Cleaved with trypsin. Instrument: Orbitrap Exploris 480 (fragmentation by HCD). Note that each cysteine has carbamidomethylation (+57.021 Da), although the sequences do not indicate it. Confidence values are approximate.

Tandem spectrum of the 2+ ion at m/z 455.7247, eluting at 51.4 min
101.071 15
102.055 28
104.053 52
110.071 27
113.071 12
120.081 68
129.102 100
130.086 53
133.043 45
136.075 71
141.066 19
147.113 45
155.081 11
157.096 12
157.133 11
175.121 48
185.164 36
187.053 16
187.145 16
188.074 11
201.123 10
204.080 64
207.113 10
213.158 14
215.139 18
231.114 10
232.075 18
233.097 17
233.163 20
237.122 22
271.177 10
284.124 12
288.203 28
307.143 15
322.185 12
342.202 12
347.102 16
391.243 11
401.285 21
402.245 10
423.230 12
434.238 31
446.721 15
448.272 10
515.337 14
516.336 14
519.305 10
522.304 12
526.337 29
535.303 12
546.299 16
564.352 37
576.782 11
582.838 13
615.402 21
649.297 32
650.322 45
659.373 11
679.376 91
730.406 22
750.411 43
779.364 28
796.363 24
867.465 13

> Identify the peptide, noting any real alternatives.
CADYILR
P(correct): 0.99

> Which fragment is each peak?
a1 133.04 | imm. Y 136.08 | y1 175.12 | a2 204.08 | b2 232.08 | y2-NH3 271.18 | y2 288.20 | b3 347.10 | y3 401.29 | precursor-H2O++ 446.72 | y4 564.35 | y5 679.38 | y6 750.41

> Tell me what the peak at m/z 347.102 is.
Peak at m/z 347.102, assigned b3: the first 3 residues (CAD), charge 1+.

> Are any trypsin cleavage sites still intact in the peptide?
None were missed.

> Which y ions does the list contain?
y1, y2, y3, y4, y5 and y6.